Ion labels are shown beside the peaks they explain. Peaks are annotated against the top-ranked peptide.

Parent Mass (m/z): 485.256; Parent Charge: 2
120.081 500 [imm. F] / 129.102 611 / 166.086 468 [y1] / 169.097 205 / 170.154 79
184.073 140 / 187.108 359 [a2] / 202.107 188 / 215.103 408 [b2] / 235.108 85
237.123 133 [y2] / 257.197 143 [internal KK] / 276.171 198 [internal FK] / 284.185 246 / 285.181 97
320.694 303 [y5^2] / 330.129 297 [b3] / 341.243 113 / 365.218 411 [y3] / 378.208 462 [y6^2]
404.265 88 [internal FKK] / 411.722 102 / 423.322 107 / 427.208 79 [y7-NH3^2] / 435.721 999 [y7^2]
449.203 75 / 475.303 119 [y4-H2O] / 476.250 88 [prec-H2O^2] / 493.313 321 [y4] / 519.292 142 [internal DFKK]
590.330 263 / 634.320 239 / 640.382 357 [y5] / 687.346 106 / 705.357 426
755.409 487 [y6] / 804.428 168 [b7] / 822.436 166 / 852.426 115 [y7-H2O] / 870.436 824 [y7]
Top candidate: VDDFKKAF, very strong
Modifications: none
Chemical formula: C46H68N10O13
Calculated mass: 968.4967 Da
Matched intensity: 70%
Measured neutral mass: 968.497 Da

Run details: Source species: Homo sapiens. Sample conditions: extract: HLA-I bound peptides (immunoprecipitation). The peptides were not produced by a protease digestion step. Mass spectrometer Orbitrap Fusion Lumos, fragmentation HCD.